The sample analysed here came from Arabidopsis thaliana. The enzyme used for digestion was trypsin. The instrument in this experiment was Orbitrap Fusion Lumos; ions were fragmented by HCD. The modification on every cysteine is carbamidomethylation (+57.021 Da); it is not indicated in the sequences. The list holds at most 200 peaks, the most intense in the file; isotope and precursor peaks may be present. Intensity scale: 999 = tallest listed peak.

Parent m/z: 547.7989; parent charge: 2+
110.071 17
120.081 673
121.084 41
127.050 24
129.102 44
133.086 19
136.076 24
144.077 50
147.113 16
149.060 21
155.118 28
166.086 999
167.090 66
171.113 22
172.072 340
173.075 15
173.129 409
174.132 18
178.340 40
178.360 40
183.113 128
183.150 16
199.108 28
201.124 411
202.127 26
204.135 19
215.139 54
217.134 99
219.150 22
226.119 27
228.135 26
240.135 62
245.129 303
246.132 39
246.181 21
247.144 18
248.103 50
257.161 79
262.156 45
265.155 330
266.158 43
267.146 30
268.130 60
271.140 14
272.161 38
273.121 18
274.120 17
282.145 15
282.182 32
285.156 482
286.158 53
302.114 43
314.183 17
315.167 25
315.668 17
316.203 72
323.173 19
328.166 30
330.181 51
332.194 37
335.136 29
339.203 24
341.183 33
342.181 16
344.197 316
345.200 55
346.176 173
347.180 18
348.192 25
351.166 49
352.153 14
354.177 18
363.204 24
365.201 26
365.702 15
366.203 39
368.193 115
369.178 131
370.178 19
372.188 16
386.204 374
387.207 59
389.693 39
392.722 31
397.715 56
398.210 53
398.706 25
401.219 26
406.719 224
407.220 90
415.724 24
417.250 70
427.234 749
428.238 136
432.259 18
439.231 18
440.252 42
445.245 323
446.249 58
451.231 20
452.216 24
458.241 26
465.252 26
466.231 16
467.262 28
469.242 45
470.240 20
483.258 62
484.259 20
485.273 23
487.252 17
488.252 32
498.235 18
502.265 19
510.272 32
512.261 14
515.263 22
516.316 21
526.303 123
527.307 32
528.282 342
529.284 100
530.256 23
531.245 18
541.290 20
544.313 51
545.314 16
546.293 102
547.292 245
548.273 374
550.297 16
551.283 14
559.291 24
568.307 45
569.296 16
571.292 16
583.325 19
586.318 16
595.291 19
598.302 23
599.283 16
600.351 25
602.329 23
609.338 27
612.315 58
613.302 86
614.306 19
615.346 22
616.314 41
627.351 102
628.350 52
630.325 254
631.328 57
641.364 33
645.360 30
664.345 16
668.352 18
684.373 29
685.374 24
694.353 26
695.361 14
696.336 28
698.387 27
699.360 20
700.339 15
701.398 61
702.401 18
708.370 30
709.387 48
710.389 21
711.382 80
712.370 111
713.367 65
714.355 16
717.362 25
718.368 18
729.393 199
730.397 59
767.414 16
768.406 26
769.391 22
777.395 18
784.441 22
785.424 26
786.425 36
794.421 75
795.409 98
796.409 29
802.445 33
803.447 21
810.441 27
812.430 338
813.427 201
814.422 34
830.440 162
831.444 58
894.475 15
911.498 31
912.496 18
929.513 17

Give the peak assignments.
166.086 [y_1 +F], 265.155 [y_2 +V], 366.203 [y_3 +T], 709.387 [y_6 +PFV], 810.441 [y_7 +T], 172.072 [b_2 +NG], 285.156 [b_3 +I], 386.204 [b_4 +T], 483.258 [b_5 +P], 630.325 [b_6 +F], 729.393 [b_7 +V], 830.440 [b_8 +T], 929.513 [b_9 +V], 247.144 [y_2-18], 348.192 [y_3-18], 267.146 [b_3-18], 268.130 [b_3-17], 368.193 [b_4-18], 369.178 [b_4-17], 466.231 [b_5-17], 612.315 [b_6-18], 613.302 [b_6-17], 711.382 [b_7-18], 712.370 [b_7-17], 812.430 [b_8-18], 911.498 [b_9-18], 144.077 [a_2], 257.161 [a_3], 602.329 [a_6], 701.398 [a_7], 802.445 [a_8], 171.113 [int. GI], 173.129 [int. VT-28], 183.113 [int. VT-18], 199.108 [int. TP], 201.124 [int. VT], 215.139 [int. IT], 217.134 [int. PF-28], 245.129 [int. PF], 272.161 [int. GIT], 328.166 [int. TPF-18], 344.197 [int. PFV], 346.176 [int. TPF], 445.245 [int. TPFV], 544.313 [int. PFVTV], 120.081 [imm. F], 121.084 [imm. F iso1], 167.090 [y_1 iso1], 173.075 [b_2 iso1], 174.132 [int. VT-28 iso1], 202.127 [int. VT iso1], 246.132 [int. PF iso1], 266.158 [y_2 iso1], 286.158 [b_3 iso1], 345.200 [int. PFV iso1], 347.180 [int. TPF iso1], 370.178 [b_4-17 iso1], 387.207 [b_4 iso1], 446.249 [int. TPFV iso1], 484.259 [b_5 iso1], 545.314 [int. PFVTV iso1], 614.306 [b_6-17 iso1], 631.328 [b_6 iso1], 702.401 [a_7 iso1], 710.389 [y_6 iso1], 713.367 [b_7-17 iso1], 730.397 [b_7 iso1], 803.447 [a_8 iso1], 813.427 [b_8-18 iso1], 831.444 [b_8 iso1], 912.496 [b_9-18 iso1]

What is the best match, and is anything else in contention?
NGITPFVTVF
ID confidence: 0.99